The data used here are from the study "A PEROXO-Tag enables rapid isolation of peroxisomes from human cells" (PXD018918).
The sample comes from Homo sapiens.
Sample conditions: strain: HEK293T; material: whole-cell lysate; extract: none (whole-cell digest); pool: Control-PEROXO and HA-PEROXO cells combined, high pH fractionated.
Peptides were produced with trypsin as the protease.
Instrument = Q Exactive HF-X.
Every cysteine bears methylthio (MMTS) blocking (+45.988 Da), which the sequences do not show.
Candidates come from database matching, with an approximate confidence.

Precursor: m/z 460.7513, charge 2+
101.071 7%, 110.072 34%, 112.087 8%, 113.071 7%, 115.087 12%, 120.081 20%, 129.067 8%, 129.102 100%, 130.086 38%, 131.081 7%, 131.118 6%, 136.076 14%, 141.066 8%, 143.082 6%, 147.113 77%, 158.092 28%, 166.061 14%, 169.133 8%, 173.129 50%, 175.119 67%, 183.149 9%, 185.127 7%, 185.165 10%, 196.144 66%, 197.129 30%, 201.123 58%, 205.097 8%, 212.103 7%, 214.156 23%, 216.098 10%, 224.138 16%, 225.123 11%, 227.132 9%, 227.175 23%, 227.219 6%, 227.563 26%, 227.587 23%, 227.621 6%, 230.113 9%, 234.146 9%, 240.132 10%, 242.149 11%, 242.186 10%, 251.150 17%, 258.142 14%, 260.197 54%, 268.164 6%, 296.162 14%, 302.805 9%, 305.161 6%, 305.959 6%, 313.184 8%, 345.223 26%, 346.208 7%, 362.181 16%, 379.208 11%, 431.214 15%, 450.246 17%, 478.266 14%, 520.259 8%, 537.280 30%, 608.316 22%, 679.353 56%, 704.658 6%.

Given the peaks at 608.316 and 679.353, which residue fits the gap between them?
The gap amounts to 71.037; the matching residue is alanine (A) at residue mass 71.037.

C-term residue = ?
That is arginine (R).

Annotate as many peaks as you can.
175.119: y1, 379.208: y3, 450.246: y4, 537.280: y5, 608.316: y6, 679.353: y7, 242.149: b2, 313.184: b3, 158.092: y1-NH3, 305.161: y2-NH3, 362.181: y3-NH3, 224.138: b2-H2O, 225.123: b2-NH3, 296.162: b3-NH3, 101.071: a1, 214.156: a2, 212.103: internal AAS-H2O, 216.098: internal SAG, 230.113: internal AAS, 112.087: Imm-R-NH3, 120.081: Imm-F

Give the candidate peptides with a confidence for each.
QLAASAGFR
Probability: 99%

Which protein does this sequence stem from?
eEF1A lysine and N-terminal methyltransferase (METTL13, Q8N6R0), residues 323 to 331.